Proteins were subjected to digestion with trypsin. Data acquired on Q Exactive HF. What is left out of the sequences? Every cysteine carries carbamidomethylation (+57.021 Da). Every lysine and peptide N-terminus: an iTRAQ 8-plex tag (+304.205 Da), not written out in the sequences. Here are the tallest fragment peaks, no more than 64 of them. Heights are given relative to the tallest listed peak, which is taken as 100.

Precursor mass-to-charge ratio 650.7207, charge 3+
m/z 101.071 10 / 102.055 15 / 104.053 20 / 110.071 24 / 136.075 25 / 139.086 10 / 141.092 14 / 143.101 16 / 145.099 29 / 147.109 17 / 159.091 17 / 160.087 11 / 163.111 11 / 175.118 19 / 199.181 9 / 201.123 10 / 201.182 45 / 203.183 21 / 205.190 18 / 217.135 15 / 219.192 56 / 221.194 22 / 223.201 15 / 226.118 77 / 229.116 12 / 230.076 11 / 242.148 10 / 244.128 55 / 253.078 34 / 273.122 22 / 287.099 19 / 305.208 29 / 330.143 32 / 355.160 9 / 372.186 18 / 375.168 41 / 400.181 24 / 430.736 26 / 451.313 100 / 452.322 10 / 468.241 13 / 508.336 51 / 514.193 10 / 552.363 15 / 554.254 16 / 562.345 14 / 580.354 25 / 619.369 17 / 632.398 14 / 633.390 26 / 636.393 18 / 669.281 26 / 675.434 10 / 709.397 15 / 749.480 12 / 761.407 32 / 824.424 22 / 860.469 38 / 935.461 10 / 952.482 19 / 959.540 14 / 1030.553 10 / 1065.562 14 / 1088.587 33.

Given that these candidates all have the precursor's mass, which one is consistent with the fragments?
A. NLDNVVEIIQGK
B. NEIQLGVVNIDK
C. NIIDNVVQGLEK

Answer: A

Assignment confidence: 99%
Ions assigned: imm Q (101.07), imm E (102.06), intact tag (305.21), y1 (451.31), y2 (508.34), a3 (619.37), y3 (636.39), y4 (749.48), b4 (761.41), b5 (860.47), b6 (959.54), b7 (1088.59)